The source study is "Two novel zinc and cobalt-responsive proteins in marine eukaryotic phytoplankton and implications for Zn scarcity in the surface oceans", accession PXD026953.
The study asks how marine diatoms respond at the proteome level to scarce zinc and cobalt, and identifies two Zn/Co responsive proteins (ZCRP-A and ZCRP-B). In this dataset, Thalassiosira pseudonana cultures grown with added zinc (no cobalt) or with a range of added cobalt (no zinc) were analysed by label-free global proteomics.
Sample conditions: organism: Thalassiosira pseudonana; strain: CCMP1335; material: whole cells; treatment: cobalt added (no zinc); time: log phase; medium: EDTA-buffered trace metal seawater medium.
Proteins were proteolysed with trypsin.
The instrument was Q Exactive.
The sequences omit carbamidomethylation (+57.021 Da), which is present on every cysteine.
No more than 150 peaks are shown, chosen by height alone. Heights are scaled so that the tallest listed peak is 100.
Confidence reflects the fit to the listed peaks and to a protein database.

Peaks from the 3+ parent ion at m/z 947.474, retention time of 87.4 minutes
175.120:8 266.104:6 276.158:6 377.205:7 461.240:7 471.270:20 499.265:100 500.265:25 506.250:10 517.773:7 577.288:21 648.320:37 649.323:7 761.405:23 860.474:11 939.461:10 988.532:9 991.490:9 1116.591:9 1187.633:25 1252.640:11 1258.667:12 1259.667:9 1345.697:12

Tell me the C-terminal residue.
The residue is lysine (K).

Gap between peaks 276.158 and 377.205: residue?
Subtraction gives 101.047, which matches the residue mass of threonine (T) (101.048).

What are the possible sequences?
RGDAVPAGQSLAENESAAQQVIAAETEK
Probability correct: 99%
Close rivals: none

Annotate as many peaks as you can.
b5 = 499.265 | y6 = 648.320 | y11 = 1187.633 | b5 isotope = 500.265 | y7 = 761.405 | y5 = 577.288 | a5 = 471.270 | y13 = 1345.697 | y12 = 1258.667 | b13 = 1252.640 | y8 = 860.474 | b10 = 939.461 | y4 = 506.250 | y9 = 988.532 | y10 = 1116.591 | y12 isotope = 1259.667 | y3 = 377.205 | y6 isotope = 649.323 | b10-H2O^2 = 461.240 | b11-H2O^2 = 517.773 | y2 = 276.158

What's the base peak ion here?
m/z 499.265 is labelled b5, which refers to the first 5 residues (RGDAV), charge 1+.

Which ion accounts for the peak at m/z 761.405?
m/z 761.405 is due to y7, that is, the last 7 residues (IAAETEK), charge 1+.

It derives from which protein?
Uncharacterized protein (THAPSDRAFT_4700, B8C018, Thalassiosira pseudonana), residues 102 to 129.

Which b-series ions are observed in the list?
b5, b10 and b13.